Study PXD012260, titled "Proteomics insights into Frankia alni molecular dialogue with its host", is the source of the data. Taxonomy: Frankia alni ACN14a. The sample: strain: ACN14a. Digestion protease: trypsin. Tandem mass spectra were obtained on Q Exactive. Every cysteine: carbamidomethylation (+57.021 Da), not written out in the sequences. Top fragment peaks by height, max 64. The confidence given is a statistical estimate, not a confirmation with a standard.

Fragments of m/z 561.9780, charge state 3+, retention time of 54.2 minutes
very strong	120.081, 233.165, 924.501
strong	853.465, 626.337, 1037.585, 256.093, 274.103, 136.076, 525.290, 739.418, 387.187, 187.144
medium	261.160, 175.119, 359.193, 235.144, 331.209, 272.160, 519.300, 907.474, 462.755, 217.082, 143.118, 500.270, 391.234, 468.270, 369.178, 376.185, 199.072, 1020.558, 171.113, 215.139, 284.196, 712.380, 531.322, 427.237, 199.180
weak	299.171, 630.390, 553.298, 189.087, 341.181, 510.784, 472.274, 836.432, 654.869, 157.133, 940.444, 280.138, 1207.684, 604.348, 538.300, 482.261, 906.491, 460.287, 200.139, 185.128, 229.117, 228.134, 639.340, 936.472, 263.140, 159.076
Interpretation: FIDTGLLANLTGHGVR
Match confidence: 99%
Modified residues: none
Theoretical neutral mass: 1682.9104 Da
Error: +1.0 ppm
Share of listed intensity explained: 86%
Backbone bonds with an ion: 12 of 15
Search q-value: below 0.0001
From protein: Flavoprotein domain-containing protein (FRAAL5517, Q0REG0)
Residues: 47-62
Organism: Frankia alni
Precursor neutral mass: 1682.912 Da
Stretches of unproven order: F1-I2, G5-L6, G14-V15
Identified fragments:
120.081,imm. F
233.165,a2
924.501,y9
853.465,y8
626.337,y6
1037.585,y10
256.093,DTG-H2O internal
274.103,DTG internal
525.290,y5
739.418,y7
387.187,IDTG internal
187.144,LT-CO internal
261.160,b2
175.119,y1
331.209,y3
272.160,TGL internal
519.300,y10++
907.474,y9-NH3
462.755,y9++
217.082,DT internal
143.118,GL-CO internal
468.270,y4
376.185,b3
199.072,DT-H2O internal
1020.558,y10-NH3
171.113,GL internal
215.139,LT internal
284.196,GLL internal
712.380,y14++
427.237,y8++
299.171,LAN internal
189.087,DT-CO internal
510.784,y10-NH3++
836.432,y8-NH3
654.869,y13++
157.133,LA-CO internal
1207.684,y12
604.348,y12++
906.491,y9-H2O
200.139,NL-CO internal
185.128,LA internal
229.117,ID internal
228.134,NL internal
159.076,TG internal